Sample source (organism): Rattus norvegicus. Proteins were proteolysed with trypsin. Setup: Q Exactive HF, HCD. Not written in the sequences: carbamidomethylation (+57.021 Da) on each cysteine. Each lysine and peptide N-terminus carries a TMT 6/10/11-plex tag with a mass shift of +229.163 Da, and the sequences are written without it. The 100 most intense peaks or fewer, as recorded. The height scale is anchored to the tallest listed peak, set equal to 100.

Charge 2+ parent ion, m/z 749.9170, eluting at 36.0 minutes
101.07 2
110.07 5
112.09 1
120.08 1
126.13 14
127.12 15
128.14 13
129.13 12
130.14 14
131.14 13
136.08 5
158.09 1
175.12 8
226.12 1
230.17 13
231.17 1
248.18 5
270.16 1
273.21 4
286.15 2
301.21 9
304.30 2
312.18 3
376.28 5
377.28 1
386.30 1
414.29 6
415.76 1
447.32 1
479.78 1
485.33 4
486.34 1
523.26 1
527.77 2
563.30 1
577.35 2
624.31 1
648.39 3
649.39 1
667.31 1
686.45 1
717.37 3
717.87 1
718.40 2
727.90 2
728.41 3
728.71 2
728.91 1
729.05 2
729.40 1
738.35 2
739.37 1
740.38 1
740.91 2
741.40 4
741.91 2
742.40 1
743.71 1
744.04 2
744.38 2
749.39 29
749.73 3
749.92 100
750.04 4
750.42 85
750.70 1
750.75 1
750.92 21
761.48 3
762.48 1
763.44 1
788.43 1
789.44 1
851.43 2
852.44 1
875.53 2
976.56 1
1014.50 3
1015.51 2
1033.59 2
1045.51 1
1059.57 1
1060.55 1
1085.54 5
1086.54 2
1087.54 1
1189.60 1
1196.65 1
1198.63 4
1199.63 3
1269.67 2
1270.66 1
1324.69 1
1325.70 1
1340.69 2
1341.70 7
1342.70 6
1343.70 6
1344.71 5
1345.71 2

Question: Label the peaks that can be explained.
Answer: {"749.92": "parent++", "750.42": "parent++ M+1", "750.92": "parent++ M+2", "127.12": "tag reporter", "130.14": "tag reporter", "126.13": "tag reporter", "128.14": "tag reporter", "230.17": "whole tag", "131.14": "tag reporter", "129.13": "tag reporter", "301.21": "b1", "175.12": "y1", "414.29": "b2", "1085.54": "y9", "136.08": "immonium Y", "485.33": "b3", "273.21": "a1", "1198.63": "y10", "741.40": "parent-NH3++", "648.39": "b4", "1014.50": "y8", "1199.63": "y10 M+1", "761.48": "b5", "1086.54": "y9 M+1", "851.43": "y7", "1033.59": "b8", "741.91": "parent-NH3++ M+1", "875.53": "b6", "740.91": "parent-H2O++", "286.15": "y2-NH3", "101.07": "immonium Q", "738.35": "y6", "762.48": "b5 M+1", "386.30": "a2", "976.56": "b7", "1196.65": "b9", "649.39": "b4 M+1", "158.09": "y1-NH3", "231.17": "whole tag M+1", "852.44": "y7 M+1", "624.31": "y5", "112.09": "immonium R-NH3", "523.26": "y4", "1087.54": "y9 M+2", "486.34": "b3 M+1"}

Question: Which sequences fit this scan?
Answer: AIAYLNTGYQR (confidence 0.99)